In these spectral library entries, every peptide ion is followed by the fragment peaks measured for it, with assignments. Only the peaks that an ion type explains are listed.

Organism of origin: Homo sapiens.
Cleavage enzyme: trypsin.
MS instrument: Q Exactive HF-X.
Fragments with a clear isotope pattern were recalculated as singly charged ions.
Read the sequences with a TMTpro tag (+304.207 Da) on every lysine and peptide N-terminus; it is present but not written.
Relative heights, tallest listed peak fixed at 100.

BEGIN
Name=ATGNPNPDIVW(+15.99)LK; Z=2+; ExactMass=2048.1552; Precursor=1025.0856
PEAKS
748.468 | 100 "y3-H2O"
648.365 | 98 "b4"
451.320 | 84 "y1"
859.460 | 61 "b6"
1071.539 | 42 "b8"
376.252 | 38 "b1"
305.214 | 35 "tag ion"
564.405 | 33 "y2"
1190.712 | 30 "y7"
766.480 | 28 "y3"
865.549 | 22 "y4"
620.370 | 18 "a4"
1184.625 | 17 "b9"
477.299 | 17 "b2"
326.171 | 16 "int(PDI)"
348.257 | 16 "a1"
1283.693 | 16 "b10"
1401.808 | 15 "y9"
212.103 | 15 "int(NP)"
978.633 | 14 "y5"
2049.161 | 14 "parent"
534.323 | 12 "b3"
213.087 | 11 "int(PD)"
424.182 | 9 "int(PNPD)"
831.466 | 8 "a6"
1054.508 | 7 "b8-NH3"
745.417 | 7 "b5"
627.313 | 6 "int(PDIVW(+15.99))"
425.240 | 5 "int(PDIV)"
1156.625 | 5 "a9"
537.267 | 5 "int(PNPDI)"
1266.665 | 4 "b10-NH3"
END
Certainty: 90%

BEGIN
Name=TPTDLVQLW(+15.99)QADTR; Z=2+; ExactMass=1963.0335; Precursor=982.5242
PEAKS
276.167 | 100 "y2"
1558.790 | 67 "y13"
406.263 | 62 "b1"
1245.661 | 56 "y10"
1964.042 | 55 "parent"
719.391 | 28 "b4"
305.215 | 26 "tag ion"
175.119 | 23 "y1"
378.268 | 18 "a1"
832.475 | 16 "b5"
1059.602 | 14 "b7"
931.545 | 12 "b6"
1132.577 | 11 "y9"
1033.509 | 10 "y8"
905.448 | 9 "y7"
1172.688 | 7 "b8"
792.364 | 7 "y6"
1360.686 | 7 "y11"
427.219 | 7 "int(PTDL)"
314.135 | 6 "int(PTD)"
590.290 | 5 "y5"
259.141 | 5 "y2-NH3"
158.092 | 5 "y1-NH3"
604.364 | 5 "b3"
1461.733 | 4 "y12"
526.288 | 4 "int(PTDLV)"
654.346 | 4 "int(PTDLVQ)"
462.231 | 3 "y4"
END
Certainty: 90%

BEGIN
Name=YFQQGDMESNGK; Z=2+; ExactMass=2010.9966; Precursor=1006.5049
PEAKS
468.279 | 100 "b1"
1043.513 | 58 "b6"
615.347 | 55 "b2"
305.214 | 55 "tag ion"
451.321 | 52 "y1"
743.405 | 51 "b3"
440.283 | 46 "a1"
508.342 | 45 "y2"
709.418 | 45 "y4"
969.501 | 38 "y6"
1141.548 | 36 "y8"
622.386 | 26 "y3"
871.465 | 25 "b4"
838.460 | 17 "y5"
587.353 | 16 "a2"
715.411 | 16 "a3"
1252.583 | 14 "y9-NH3"
1174.553 | 11 "b7"
1269.611 | 11 "y9"
1084.527 | 9 "y7"
1380.642 | 9 "y10-NH3"
1390.626 | 8 "b9"
1397.664 | 7 "y10"
1362.627 | 7 "a9"
605.359 | 6 "y3-NH3"
276.134 | 5 "int(FQ)"
1026.486 | 5 "b6-NH3"
1527.718 | 5 "y11-NH3"
END
Certainty: 99%

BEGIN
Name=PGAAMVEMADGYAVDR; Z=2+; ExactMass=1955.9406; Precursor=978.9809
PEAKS
175.119 | 100 "y1"
680.337 | 75 "y6"
1956.949 | 27 "parent"
305.214 | 24 "tag ion"
732.405 | 11 "b5"
530.328 | 10 "b3"
997.442 | 10 "y9"
136.076 | 8 "Imm-Y"
158.093 | 8 "y1-NH3"
601.366 | 7 "b4"
831.475 | 7 "b6"
960.517 | 7 "b7"
1356.595 | 5 "y12"
459.290 | 5 "b2"
1427.627 | 4 "y13"
112.087 | 4 "Imm-R-NH3"
795.364 | 4 "y7"
292.130 | 4 "int(GYA)"
290.147 | 3 "y2"
1091.554 | 3 "b8"
1277.617 | 3 "b10"
1225.551 | 3 "y11"
273.120 | 3 "y2-NH3"
END
Certainty: 99%

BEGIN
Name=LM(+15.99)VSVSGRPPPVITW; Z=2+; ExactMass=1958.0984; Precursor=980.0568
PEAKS
1737.984 | 100 "b14-NH3"
418.299 | 39 "b1"
809.455 | 33 "y7"
1477.817 | 32 "y14-CH4SO"
305.214 | 24 "tag ion"
1295.710 | 24 "y12"
390.303 | 21 "a1"
1394.779 | 16 "y13"
1109.612 | 12 "y10"
1086.661 | 11 "b8-CH4SO"
1589.973 | 10 "b13-CH4SO"
712.405 | 9 "y6"
1476.887 | 9 "b12-CH4SO"
501.336 | 9 "b2-CH4SO"
1691.016 | 8 "b14-CH4SO"
600.405 | 8 "b3-CH4SO"
391.233 | 8 "int(PPPV)"
504.318 | 7 "int(PPPVI)"
1208.681 | 7 "y11"
1022.580 | 6 "y9"
205.097 | 6 "y1"
565.334 | 6 "b2"
306.145 | 4 "y2"
1133.630 | 4 "b8-NH3"
294.181 | 4 "int(PPV)"
END
Certainty: 99%